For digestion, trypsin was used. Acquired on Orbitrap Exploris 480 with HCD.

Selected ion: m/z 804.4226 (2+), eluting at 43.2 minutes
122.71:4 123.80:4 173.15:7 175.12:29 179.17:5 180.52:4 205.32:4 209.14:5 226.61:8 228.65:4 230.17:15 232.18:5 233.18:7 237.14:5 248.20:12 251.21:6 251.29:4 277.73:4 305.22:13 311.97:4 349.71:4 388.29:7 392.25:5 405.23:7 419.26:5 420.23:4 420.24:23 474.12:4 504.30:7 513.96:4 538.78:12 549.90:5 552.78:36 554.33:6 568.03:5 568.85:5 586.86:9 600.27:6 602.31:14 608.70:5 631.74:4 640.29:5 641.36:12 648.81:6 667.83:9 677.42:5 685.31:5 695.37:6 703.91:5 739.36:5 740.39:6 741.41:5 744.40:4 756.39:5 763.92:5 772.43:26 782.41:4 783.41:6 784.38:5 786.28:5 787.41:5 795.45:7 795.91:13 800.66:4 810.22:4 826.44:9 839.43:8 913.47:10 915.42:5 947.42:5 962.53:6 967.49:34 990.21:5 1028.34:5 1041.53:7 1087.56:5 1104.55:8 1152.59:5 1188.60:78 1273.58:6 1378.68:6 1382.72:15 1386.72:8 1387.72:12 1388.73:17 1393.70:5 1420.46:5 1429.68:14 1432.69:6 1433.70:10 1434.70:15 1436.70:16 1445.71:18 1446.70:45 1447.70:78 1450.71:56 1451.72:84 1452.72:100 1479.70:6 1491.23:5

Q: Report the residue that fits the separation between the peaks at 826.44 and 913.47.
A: The two peaks differ by 87.03; this matches serine (S), residue mass 87.03.

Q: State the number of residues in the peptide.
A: Length: 11 residues.

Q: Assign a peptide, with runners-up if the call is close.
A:
1) [TMTpro]-DFQSGQHVMVR (very high)

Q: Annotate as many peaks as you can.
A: y10 1188.60, b7++ 552.78, b6 967.49, y1 175.12, b1 420.24, b8++ 602.31, cleaved tag 305.22, precursor-NH3++ 795.91, y5 641.36, y8 913.47, b9++ 667.83, y7 826.44, b5 839.43, b7 1104.55, y4 504.30, y9 1041.53, y3 405.23, b3 695.37, a1 392.25, b4 782.41

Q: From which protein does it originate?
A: Vesicle-fusing ATPase (Nsf, P46460), residues 28 to 38.

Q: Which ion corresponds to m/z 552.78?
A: The signal at m/z 552.78 corresponds to b7++, namely the first 7 residues (DFQSGQH), charge 2+.

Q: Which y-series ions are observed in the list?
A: y1, y3, y4, y5, y7, y8, y9 and y10.

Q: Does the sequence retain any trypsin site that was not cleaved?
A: Zero.